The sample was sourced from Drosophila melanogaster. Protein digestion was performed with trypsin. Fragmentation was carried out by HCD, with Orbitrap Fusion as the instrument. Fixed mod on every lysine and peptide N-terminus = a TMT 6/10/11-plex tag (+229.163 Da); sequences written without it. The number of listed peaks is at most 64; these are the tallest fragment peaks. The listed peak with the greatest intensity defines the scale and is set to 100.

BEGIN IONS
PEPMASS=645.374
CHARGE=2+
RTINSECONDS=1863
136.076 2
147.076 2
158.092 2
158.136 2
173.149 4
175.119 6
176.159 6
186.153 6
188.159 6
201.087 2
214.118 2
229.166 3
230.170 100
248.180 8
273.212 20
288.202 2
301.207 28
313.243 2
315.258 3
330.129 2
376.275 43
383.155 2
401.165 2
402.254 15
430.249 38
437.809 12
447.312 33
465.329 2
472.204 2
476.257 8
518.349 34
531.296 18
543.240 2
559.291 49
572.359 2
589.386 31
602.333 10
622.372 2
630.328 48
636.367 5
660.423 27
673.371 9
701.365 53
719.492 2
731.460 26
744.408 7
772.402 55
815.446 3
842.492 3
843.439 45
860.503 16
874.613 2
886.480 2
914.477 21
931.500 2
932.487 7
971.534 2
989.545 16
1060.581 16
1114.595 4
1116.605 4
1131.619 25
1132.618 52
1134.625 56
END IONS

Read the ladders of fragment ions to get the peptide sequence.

Precursor record: m/z 645.374 | charge 2+ | neutral mass 1288.733 Da.

y series (read from the C-terminus; start 19.018, water plus a proton):
y1 376.275: +357.257 = K(+229.16)
y2 447.312: +71.037 = A
y3 518.349: +71.037 = A
y4 589.386: +71.037 = A
y5 660.423: +71.037 = A
y6 731.460: +71.037 = A
y7 860.503: +129.043 = E
y8 989.545: +129.042 = E
Spacing between the final y ion and MH+: 300.20 = A with the terminal +229.16

b-ion ladder, read starting at the N-terminus, from a single proton (1.007):
b1 301.207: +300.200 = A with the terminal +229.16
b2 430.249: +129.042 = E
b3 559.291: +129.042 = E
b4 630.328: +71.037 = A
b5 701.365: +71.037 = A
b6 772.402: +71.037 = A
b7 843.439: +71.037 = A
b8 914.477: +71.038 = A
Going from the last b ion to the whole peptide (MH+ minus water): 357.25 = K(+229.16)

Matched peptide: AEEAAAAAK. Calculated mass: 1288.739 Da.

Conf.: high, 99%
Peaks accounted for:
376.275  y1
447.312  y2
518.349  y3
589.386  y4
660.423  y5
731.460  y6
860.503  y7
989.545  y8
301.207  b1
430.249  b2
559.291  b3
630.328  b4
701.365  b5
772.402  b6
843.439  b7
914.477  b8
572.359  y4-NH3
842.492  y7-H2O
971.534  y8-H2O
273.212  a1
402.254  a2
531.296  a3
602.333  a4
673.371  a5
744.408  a6
815.446  a7
886.480  a8
636.367  prec-H2O^2
201.087  int(EA)
214.118  int(AAA)
330.129  int(EEA)
401.165  int(EEAA)
230.170  whole tag